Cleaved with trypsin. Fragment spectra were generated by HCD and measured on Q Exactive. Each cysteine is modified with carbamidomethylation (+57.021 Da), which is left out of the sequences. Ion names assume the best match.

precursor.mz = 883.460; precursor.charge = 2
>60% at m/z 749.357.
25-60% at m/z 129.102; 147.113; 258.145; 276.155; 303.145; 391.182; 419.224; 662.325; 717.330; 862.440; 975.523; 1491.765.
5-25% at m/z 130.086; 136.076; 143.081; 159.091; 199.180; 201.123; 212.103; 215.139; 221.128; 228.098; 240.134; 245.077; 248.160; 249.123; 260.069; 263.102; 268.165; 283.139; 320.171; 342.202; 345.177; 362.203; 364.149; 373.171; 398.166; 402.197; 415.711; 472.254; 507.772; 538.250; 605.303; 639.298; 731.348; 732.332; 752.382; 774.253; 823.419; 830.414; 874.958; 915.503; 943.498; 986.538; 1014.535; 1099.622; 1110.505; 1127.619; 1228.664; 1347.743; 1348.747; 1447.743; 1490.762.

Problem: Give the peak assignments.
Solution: y1 +K = 147.11 | y2 +E = 276.16 | y3 +D = 391.18 | y4 +F = 538.25 | y5 +T = 639.30 | y6 +L = 752.38 | y7 +A = 823.42 | b2 +YR = 320.17 | b6 = 717.33 | b7 +I = 830.41 | b7 2+ = 415.71 | b8 +I = 943.50 | b8 2+ = 472.25 | b9 +A = 1014.54 | b9 2+ = 507.77 | b10 +L = 1127.62 | b11 +T = 1228.66 | b13 +FD = 1490.76 | y1-H2O = 129.10 | y1-NH3 = 130.09 | y2-H2O = 258.15 | y3-H2O = 373.17 | b2-NH3 = 303.15 | a8 = 915.50 | a9 = 986.54 | a10 = 1099.62 | internal-PN = 212.10 | internal-LT = 215.14 | internal-TF-CO = 221.13 | internal-DE = 245.08 | internal-TF = 249.12 | internal-FD = 263.10 | internal-PNA = 283.14 | internal-DII = 342.20 | internal-TFD = 364.15 | internal-PNAD = 398.17 | Y immonium = 136.08 | b13 M+1 = 1491.77

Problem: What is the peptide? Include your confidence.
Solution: YRPNADIIALTFDEK
Certainty: firm

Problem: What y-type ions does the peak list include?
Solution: y1, y2, y3, y4, y5, y6 and y7.

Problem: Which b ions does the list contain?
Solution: b2, b6, b7, b8, b9, b10, b11 and b13.

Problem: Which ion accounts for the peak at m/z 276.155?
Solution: m/z 276.155: y2, the last 2 residues (EK), charge 1+.

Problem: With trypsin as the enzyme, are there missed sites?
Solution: No.